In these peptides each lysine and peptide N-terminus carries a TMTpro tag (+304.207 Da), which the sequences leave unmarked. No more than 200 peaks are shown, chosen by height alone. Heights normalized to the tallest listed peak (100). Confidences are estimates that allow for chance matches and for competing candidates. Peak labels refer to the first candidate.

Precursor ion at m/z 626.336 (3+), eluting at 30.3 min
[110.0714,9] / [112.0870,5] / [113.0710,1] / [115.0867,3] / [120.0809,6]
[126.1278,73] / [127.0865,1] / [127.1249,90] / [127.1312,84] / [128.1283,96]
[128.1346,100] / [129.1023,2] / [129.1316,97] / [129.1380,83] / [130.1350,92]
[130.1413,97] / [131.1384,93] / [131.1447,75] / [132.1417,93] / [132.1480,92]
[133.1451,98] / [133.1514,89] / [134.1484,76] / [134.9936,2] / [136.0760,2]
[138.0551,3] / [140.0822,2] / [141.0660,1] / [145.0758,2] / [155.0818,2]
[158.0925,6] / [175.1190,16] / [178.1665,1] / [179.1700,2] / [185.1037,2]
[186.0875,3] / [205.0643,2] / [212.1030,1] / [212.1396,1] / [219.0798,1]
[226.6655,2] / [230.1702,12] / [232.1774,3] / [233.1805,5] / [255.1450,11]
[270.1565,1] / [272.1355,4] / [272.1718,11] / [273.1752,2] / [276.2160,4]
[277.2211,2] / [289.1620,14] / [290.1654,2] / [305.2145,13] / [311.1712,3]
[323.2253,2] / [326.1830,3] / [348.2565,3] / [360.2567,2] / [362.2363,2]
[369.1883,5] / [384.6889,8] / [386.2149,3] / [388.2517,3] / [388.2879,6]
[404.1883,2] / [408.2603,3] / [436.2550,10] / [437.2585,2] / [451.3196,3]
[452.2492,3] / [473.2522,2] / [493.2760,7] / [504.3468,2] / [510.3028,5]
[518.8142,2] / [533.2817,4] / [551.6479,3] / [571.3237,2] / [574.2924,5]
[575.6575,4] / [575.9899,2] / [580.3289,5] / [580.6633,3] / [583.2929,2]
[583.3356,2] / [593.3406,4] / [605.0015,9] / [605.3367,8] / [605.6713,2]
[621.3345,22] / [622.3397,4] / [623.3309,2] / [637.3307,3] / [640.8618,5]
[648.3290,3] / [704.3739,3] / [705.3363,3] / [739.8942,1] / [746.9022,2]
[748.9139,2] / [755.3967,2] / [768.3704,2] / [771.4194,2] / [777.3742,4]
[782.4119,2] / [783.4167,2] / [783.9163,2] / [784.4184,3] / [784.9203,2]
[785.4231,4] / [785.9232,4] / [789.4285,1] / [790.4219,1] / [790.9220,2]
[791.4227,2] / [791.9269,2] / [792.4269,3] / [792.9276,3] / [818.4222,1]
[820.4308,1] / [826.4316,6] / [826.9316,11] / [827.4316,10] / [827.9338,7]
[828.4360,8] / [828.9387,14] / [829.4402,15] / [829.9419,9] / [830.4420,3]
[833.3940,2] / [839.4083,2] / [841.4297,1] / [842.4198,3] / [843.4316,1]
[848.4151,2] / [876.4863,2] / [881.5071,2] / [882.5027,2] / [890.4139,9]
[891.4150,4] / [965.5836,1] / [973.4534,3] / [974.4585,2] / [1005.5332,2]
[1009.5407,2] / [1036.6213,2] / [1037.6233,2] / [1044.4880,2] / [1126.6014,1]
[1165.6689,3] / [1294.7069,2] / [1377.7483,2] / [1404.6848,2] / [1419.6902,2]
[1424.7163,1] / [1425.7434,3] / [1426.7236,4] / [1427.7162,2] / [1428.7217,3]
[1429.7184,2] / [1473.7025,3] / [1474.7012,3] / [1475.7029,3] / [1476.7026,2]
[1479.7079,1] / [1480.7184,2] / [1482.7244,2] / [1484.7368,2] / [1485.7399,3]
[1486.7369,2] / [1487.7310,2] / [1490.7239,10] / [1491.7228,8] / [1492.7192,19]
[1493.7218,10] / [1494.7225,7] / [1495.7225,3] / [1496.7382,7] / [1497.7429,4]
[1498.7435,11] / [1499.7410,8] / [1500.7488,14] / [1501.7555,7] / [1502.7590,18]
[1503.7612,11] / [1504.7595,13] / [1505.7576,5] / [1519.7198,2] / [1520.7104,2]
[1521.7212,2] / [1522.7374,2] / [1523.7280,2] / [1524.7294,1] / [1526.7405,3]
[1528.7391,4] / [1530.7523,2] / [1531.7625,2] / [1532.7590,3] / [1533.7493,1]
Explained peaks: 175.1190 -> y1, 272.1718 -> y2, 386.2149 -> y3, 533.2817 -> y4, 965.5836 -> y5, 1036.6213 -> y6, 518.8142 -> y6++, 1165.6689 -> y7, 583.3356 -> y7++, 1294.7069 -> y8, 1425.7434 -> y9, 452.2492 -> b1, 583.2929 -> b2, 158.0925 -> y1-NH3, 255.1450 -> y2-NH3, 369.1883 -> y3-NH3, 510.3028 -> y6-NH3++, 704.3739 -> y9-H2O++, 777.3742 -> b4-CH4SO, 848.4151 -> b5-CH4SO, 605.0015 -> precursor-CH4SO+++, 112.0870 -> Imm-R-NH3, 120.0809 -> Imm-F, 305.2145 -> intact tag, 126.1278 -> reporter ion, 127.1249 -> reporter ion, 127.1312 -> reporter ion, 128.1283 -> reporter ion, 128.1346 -> reporter ion, 129.1316 -> reporter ion, 129.1380 -> reporter ion, 130.1350 -> reporter ion, 130.1413 -> reporter ion, 131.1384 -> reporter ion, 131.1447 -> reporter ion, 132.1417 -> reporter ion, 132.1480 -> reporter ion, 133.1451 -> reporter ion, 133.1514 -> reporter ion, 134.1484 -> reporter ion, 273.1752 -> y2 iso1, 605.3367 -> precursor-CH4SO+++ iso1, 605.6713 -> precursor-CH4SO+++ iso2, 1037.6233 -> y6 iso1
Possible peptides:
* M[Oxidation]MEEAKFNPR	0.75
* MM[Oxidation]EEAKFNPR	0.25
Protein match: Transcription elongation regulator 1 (TCERG1, O14776) | Neutral mass: 1875.986 Da

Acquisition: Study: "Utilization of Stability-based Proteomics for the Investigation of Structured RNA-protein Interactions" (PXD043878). Species of origin: Homo sapiens. Conditions of this sample: strain: LNCaP; material: nuclear lysate. Protease for the digest: trypsin. Which instrument and fragmentation? Orbitrap Exploris 480 and HCD.